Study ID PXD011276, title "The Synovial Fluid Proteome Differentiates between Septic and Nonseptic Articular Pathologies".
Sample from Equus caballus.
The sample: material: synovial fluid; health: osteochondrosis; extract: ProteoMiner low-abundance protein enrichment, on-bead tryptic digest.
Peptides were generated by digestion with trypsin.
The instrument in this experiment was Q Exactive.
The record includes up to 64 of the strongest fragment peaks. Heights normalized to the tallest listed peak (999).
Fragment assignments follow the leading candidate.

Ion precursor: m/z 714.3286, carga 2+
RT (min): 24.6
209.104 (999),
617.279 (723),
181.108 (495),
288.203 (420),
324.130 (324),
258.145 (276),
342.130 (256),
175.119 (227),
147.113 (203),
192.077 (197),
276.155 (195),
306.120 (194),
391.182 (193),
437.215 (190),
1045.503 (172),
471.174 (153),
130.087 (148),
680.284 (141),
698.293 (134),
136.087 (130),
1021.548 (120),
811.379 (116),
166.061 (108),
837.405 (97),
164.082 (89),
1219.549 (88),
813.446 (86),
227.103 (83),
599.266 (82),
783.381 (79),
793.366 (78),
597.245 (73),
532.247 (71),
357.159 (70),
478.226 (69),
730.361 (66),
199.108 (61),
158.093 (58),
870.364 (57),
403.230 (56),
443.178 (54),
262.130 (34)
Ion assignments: [(147.11, "y1 +K"), (276.16, "y2 +E"), (391.18, "y3 +D"), (617.28, "y5 +PE"), (730.36, "y6 +L"), (1219.55, "y10"), (209.10, "b2 +HA"), (324.13, "b3 +D"), (437.22, "b4 +I"), (597.25, "b5 +C[Carbamidomethyl]"), (698.29, "b6 +T"), (811.38, "b7 +L"), (130.09, "y1-NH3"), (258.15, "y2-H2O"), (599.27, "y5-H2O"), (306.12, "b3-H2O"), (680.28, "b6-H2O"), (793.37, "b7-H2O"), (181.11, "a2"), (783.38, "a7"), (199.11, "int(PE-CO)"), (227.10, "int(PE)"), (342.13, "int(PED)"), (471.17, "int(PEDE)")]
Likeliest peptide: HADIC[Carbamidomethyl]TLPEDEK
Confidence: 99%
PTMs: carbamidomethylation on C5
Elemental formula: C59H94N16O23S
Monoisotopic mass: 1426.6398 Da
Precursor mass error: +2.0 ppm
Share of listed intensity explained: 72%
Backbone bonds with an ion: 9 of 11
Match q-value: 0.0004
Organism: Equus caballus
Observed mass: 1426.643 Da